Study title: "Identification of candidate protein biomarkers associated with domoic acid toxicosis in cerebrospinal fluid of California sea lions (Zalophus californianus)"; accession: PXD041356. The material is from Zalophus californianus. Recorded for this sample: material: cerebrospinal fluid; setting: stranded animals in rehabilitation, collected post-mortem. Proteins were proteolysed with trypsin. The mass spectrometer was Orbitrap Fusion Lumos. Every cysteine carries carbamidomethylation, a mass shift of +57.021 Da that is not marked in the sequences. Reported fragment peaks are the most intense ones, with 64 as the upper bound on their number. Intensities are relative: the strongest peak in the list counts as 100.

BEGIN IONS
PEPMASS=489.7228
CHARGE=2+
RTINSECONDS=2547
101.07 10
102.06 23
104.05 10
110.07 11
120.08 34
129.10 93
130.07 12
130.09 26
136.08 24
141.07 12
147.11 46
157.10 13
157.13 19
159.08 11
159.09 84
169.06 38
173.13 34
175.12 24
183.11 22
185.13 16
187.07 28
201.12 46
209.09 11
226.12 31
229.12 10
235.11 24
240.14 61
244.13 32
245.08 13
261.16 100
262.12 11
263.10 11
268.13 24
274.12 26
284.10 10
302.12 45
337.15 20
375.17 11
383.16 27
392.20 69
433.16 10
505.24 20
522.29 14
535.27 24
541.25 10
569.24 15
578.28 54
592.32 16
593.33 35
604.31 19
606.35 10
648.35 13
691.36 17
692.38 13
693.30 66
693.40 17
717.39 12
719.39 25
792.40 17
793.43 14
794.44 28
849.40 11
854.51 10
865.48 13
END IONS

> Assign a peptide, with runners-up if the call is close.
EGVDWMNK
ID confidence: 99%
Alternatives: nothing close

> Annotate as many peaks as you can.
ion	m/z
y1	147.11
y2	261.16
y3	392.20
y4	578.28
y5	693.30
y7	849.40
b2	187.07
y1-H2O	129.10
y1-NH3	130.09
y2-NH3	244.13
y3-NH3	375.17
b2-H2O	169.06
b3-H2O	268.13
b4-H2O	383.16
b5-H2O	569.24
a1	102.06
a2	159.08
int GV	157.10
int DW-CO	274.12
int DW	302.12
int DWM	433.16
immonium M	104.05
immonium W	159.09

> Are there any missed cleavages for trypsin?
No missed cleavages.

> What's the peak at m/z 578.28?
The ion observed at m/z 578.28 is y4. It represents the last 4 residues (WMNK), charge 1+.

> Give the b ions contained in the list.
b2.

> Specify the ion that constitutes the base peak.
At m/z 261.16: y2, corresponding to the last 2 residues (NK), charge 1+.